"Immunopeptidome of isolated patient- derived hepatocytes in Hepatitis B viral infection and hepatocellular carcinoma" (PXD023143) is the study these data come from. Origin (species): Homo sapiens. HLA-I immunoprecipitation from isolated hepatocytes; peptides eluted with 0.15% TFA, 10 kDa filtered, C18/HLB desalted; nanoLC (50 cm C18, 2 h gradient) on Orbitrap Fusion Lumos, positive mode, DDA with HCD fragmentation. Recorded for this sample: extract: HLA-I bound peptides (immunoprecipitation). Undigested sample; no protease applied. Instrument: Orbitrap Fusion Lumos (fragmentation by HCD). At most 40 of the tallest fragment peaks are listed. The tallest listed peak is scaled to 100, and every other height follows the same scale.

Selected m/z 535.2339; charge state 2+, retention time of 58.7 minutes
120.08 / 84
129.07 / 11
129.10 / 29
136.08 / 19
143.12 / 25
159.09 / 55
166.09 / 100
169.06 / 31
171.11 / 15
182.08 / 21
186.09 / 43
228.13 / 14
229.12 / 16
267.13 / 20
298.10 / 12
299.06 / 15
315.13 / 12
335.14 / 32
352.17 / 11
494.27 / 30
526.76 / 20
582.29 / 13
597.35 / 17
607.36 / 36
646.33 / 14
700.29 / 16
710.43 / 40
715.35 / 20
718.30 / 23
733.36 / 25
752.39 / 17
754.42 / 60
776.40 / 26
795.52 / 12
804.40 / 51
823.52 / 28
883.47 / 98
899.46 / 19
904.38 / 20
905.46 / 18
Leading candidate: SKDNEGSWF (90%)
Modifications: none; Chemical formula: C47H64N12O17; Calculated mass: 1068.4512 Da; Bond coverage: 2 of 8; Protein: Protein NipSnap homolog 1 (NIPSNAP1, Q9BPW8); Residues: 36-44; Species: Homo sapiens; Order not shown by the fragments: S1-S7
Explained peaks: 166.09 [y1] | 352.17 [y2] | 718.30 [b7] | 904.38 [b8] | 700.29 [b7-H2O] | 120.08 [immonium F] | 159.09 [immonium W]
Probably mixed in: GQEFIRVGY, charge 2, m/z 534.78; its peaks: 182.08 [y1] | 186.09 [b2] | 315.13 [b3] | 494.27 [y4] | 607.36 [y5] | 754.42 [y6] | 883.47 [y7]